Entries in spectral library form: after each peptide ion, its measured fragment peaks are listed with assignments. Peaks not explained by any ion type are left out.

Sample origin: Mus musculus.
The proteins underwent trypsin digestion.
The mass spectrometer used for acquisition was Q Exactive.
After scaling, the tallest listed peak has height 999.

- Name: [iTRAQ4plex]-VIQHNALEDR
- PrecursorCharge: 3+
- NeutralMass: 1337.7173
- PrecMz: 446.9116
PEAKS
175.119 [999][y1] 110.071 [825][H immonium] 485.321 [552][b3] 145.108 [509][cleaved tag]
158.092 [235][y1-NH3] 290.146 [199][y2] 244.177 [191][b1] 603.310 [168][y5]
357.262 [155][b2] 102.055 [141][E immonium] 717.353 [140][y6] 368.715 [124][b5++]
419.188 [123][y3] 532.273 [118][y4]
Probability: 99%